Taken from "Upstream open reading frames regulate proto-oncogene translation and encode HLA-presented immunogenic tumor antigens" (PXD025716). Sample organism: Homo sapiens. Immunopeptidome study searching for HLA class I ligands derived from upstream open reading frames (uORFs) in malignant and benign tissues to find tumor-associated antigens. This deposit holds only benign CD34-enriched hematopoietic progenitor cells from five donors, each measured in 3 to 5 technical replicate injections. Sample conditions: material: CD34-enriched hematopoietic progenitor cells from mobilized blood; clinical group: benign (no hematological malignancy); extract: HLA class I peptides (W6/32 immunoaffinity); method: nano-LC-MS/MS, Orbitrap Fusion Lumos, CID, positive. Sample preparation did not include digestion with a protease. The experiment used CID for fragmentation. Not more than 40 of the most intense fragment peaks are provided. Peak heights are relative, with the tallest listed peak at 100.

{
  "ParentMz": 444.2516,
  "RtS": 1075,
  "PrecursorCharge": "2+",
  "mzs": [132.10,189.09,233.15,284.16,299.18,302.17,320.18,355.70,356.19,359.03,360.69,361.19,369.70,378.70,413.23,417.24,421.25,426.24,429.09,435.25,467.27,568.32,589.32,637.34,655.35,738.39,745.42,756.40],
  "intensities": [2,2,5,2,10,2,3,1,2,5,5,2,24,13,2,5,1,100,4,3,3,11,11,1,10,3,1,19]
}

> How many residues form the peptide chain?
The peptide has 9 residues.

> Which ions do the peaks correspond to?
132.10 y1 +L, 233.15 y2 +T, 320.18 y3 +S, 589.32 y6 +PAT, 745.42 y7 +R, 299.18 b3 +AAR, 467.27 b5 +PA, 568.32 b6 +T, 655.35 b7 +S, 756.40 b8 +T, 378.70 b8^2+, 302.17 y3-H2O, 637.34 b7-H2O, 738.39 b8-H2O, 369.70 b8-H2O^2+, 435.25 precursor-H2O^2+, 189.09 int. TS

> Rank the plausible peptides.
AARPATSTL
Posterior probability: 99%

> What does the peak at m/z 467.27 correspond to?
Peak m/z 467.27 -> b5: the first 5 residues (AARPA), charge 1+.

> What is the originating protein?
Eukaryotic translation initiation factor 4 gamma 1 (EIF4G1, Q04637), residues 1112 to 1120.

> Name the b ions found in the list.
b3, b5, b6, b7 and b8.